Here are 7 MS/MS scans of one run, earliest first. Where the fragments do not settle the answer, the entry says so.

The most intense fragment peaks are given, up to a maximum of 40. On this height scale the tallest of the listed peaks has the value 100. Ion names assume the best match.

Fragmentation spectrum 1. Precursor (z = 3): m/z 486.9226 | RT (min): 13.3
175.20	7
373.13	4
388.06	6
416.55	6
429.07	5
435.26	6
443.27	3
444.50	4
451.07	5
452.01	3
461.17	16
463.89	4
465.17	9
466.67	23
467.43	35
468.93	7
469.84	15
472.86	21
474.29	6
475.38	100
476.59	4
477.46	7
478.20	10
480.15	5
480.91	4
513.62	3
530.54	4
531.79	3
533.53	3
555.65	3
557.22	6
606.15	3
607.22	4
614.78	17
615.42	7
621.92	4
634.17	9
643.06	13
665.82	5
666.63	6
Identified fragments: 643.06: b12^2 or y12^2, 634.17: b12-H2O^2 or y12-H2O^2, 465.17: b9^2
What it could be:
1. [+43.0058]-MSSGALLPKPQMR (very low)

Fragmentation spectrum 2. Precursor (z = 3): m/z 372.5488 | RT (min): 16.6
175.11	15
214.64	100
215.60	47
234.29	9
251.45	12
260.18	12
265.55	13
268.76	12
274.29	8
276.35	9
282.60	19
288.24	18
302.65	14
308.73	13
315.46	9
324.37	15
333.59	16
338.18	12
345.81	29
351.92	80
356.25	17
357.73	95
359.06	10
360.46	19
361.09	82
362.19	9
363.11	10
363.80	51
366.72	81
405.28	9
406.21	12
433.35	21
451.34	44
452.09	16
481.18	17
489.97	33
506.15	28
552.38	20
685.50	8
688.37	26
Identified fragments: 366.72: precursor-H2O^3, 451.34: y3, 489.97: y7^2, 433.35: y6^2 or y3-H2O, 552.38: y4, 282.60: b4^2, 288.24: y2, 333.59: b5^2, 175.11: y1
What it could be:
1. HLK[+57.0215]QTYIR (medium)

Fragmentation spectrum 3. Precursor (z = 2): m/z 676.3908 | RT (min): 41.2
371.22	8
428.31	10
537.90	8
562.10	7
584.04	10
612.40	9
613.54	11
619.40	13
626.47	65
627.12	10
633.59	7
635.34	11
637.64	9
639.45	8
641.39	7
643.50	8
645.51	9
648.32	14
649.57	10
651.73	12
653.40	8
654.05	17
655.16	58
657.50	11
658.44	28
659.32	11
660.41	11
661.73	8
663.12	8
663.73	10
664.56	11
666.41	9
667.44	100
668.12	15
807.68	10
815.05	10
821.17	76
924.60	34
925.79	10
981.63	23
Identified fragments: -
What it could be: unassigned

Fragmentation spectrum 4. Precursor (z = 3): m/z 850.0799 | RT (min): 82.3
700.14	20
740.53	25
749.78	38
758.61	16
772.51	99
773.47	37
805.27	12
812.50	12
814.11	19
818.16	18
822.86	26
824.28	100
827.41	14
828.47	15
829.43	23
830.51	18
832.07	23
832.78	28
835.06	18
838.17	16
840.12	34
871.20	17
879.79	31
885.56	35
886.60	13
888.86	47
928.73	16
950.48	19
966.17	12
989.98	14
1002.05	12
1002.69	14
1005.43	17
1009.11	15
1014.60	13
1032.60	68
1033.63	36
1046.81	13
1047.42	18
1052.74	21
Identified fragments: 772.51: y6, 1032.60: y8, 888.86: b16^2, 773.47: y6 iso1, 1033.63: y8 iso1, 885.56: y7, 832.07: b15^2 or y14-H2O^2, 758.61: b14^2, 1014.60: y8-H2O, 886.60: y7 iso1
What it could be:
1. NKYGSETSDFTVSVFIPEEELR via the M+1 peak (low)
2. N[+0.9840]KYGSETSDFTVSVFIPEEELR (very low)
The 1 Da shift has two readings: isotope or deamidation.

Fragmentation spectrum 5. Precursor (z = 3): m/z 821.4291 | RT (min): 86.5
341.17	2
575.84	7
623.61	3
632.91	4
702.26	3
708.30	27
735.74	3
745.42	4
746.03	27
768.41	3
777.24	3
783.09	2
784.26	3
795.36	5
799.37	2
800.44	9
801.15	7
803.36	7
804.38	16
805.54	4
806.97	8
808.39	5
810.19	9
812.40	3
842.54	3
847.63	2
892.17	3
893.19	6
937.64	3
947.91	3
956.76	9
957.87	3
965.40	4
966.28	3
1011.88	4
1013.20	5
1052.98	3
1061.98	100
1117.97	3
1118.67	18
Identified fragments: 1061.98: y18^2, 746.03: y19^3, 708.30: y18^3, 956.76: y16^2, 575.84: y9^2, 1013.20: y17^2, 808.39: b14^2, 632.91: y10^2, 768.41: y13^2, 341.17: b3
What it could be:
1. INLPIQTFSALNFRETSPEQ[+0.9840]R (medium)

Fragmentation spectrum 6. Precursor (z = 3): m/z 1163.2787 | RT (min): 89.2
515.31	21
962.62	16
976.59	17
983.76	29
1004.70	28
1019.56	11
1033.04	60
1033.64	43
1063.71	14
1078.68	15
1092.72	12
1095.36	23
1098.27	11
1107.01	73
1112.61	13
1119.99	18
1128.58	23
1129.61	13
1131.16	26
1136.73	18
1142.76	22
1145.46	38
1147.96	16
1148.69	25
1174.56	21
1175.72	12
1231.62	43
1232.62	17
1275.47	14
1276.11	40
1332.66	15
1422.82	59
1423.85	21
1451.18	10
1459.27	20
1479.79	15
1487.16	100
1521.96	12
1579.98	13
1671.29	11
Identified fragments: 1487.16: b26^2, 1107.01: b19^2, 1422.82: y13, 1033.64: b18^2, 1148.69: b20-H2O^2, 1423.85: y13 iso1, 1174.56: y11, 515.31: y5, 962.62: y9, 1175.72: y11 iso1, 1521.96: y14, 1671.29: b30^2, 1098.27: b19-H2O^2
What it could be:
1. IHK[+58.0055]LVIANALIEDEGEYVFTPDAYNVPLSAK (very low)

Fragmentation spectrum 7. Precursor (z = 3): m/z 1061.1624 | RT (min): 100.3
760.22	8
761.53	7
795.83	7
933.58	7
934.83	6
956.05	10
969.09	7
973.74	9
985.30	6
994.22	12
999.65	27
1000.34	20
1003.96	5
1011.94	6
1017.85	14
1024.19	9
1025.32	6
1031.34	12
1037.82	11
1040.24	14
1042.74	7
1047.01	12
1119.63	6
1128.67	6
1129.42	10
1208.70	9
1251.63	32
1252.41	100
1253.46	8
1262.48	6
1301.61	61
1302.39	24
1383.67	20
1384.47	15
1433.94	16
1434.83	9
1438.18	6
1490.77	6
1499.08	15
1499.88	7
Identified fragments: 1252.41: y22^2, 1301.61: y23^2, 1433.94: y25^2, 1499.08: y26^2, 1037.82: y27^3, 1208.70: y21^2, 973.74: y18^2, 760.22: y14^2, 933.58: y8, 795.83: y15^2, 761.53: y6, 1262.48: y11, 1438.18: b26^2, 1119.63: y20-H2O^2, 1128.67: y20^2
What it could be:
1. AIMTYVSC[+57.0215]FYHAFAGAEQ[+0.9840]AETAANRIC[+57.0215]K (low)
2. AIMTYVSC[+57.0215]FYHAFAGAEQAETAAN[+0.9840]RIC[+57.0215]K (very low)
Too few site-determining ions to place the modification firmly.

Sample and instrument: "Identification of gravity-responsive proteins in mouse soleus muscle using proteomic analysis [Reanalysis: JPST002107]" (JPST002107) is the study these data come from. The sample derives from Mus musculus. Cleavage enzyme: trypsin. Instrument: LTQ Orbitrap Elite, CID. Fragment m/z values are accurate only to about 0.5.